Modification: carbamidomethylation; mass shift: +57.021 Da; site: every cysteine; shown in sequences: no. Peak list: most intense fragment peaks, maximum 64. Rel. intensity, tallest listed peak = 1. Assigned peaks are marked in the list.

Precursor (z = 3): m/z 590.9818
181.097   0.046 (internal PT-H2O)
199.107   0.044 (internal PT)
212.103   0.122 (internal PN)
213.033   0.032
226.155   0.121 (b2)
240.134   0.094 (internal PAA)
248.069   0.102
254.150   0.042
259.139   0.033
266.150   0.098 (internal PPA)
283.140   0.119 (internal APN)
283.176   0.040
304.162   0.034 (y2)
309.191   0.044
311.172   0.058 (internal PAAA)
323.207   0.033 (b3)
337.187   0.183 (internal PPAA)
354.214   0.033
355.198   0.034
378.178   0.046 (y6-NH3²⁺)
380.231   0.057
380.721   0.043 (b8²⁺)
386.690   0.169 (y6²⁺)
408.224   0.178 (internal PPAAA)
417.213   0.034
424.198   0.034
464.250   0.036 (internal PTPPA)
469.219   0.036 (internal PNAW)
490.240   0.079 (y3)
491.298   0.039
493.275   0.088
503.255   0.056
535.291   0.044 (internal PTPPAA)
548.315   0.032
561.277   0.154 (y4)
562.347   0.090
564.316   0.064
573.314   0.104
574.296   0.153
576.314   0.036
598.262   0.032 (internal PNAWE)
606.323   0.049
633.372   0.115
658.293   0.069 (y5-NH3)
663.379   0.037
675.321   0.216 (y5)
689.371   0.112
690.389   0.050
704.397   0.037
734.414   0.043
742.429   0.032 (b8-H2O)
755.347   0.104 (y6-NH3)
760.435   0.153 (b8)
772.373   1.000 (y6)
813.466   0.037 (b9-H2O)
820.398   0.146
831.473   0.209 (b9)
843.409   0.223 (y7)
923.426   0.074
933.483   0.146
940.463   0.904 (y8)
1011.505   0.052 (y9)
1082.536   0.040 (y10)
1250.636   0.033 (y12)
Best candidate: PKPTPPAAAPAPNAWER, firm
Calculated monoisotopic mass: 1769.9213 Da
Error: +1.3 ppm
Share of listed intensity explained: 71%
Protein match: Uncharacterized protein (LMXM_25_1840, E9AXR6)
Location: 400-416
Precursor neutral mass: 1769.924 Da
Order taken from the database: P1-K2, T4-P5, P6-A7, E16-R17

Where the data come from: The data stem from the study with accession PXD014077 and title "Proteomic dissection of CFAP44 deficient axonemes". Material from Leishmania mexicana MHOM/GT/2001/U1103 was analysed. Sample conditions: strain: MHOM/GT/2001/U1103 Cas9 T7; material: flagellar skeletons (axonemes) of promastigotes; genotype: parental (Cas9 T7); extract: detergent- and salt-insoluble flagellar skeleton fraction. Enzymatic digestion was performed using trypsin. The mass spectrometer used was Q Exactive, with HCD as the fragmentation method.